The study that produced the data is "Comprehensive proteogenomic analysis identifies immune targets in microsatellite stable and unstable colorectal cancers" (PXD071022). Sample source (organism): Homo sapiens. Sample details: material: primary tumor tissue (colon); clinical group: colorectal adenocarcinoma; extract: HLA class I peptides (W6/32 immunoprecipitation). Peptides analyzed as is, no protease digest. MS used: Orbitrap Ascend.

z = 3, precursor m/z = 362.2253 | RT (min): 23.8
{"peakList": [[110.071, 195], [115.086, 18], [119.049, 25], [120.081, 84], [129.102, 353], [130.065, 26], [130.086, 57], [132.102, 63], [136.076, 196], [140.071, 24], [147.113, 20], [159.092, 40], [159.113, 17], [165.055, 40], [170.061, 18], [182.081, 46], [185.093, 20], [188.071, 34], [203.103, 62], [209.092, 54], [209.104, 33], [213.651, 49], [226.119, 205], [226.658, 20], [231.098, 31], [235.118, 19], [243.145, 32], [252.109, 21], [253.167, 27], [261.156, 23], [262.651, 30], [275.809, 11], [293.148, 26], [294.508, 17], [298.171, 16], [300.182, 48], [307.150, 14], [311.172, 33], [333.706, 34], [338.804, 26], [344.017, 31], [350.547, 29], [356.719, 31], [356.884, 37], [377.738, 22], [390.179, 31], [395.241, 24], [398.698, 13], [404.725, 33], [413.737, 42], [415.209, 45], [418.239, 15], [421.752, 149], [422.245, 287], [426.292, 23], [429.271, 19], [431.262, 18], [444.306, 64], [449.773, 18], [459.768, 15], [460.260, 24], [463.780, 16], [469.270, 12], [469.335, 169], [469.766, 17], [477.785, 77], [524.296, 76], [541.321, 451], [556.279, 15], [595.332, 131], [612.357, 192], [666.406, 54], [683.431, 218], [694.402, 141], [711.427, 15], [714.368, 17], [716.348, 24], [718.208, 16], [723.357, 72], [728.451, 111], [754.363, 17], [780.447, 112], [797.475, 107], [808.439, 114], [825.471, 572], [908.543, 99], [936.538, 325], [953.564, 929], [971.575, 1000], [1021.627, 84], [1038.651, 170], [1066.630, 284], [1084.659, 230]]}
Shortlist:
- LRRDAVNKI | 99%
Mods: none | Molecular formula: C46H85N17O13 | Monoisotopic mass: 1083.6513 Da | Mass error: +2.6 ppm | Matched intensity: 53% | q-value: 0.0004 | From protein: RING finger protein 145 (RNF145, Q96MT1) | Residues: 511-519 | Measured neutral mass: 1083.654 Da | Stretches of unproven order: none
Fragment annotation: 132.102 (y1) | 971.575 (y8) | 426.292 (b3) | 213.651 (b3(2+)) | 541.321 (b4) | 612.357 (b5) | 711.427 (b6) | 825.471 (b7) | 953.564 (b8) | 253.167 (b2-17) | 524.296 (b4-17) | 262.651 (b4-17(2+)) | 595.332 (b5-17) | 298.171 (b5-17(2+)) | 694.402 (b6-17) | 808.439 (b7-17) | 404.725 (b7-17(2+)) | 936.538 (b8-17) | 683.431 (a6) | 797.475 (a7) | 1084.659 (p) | 243.145 (int NK)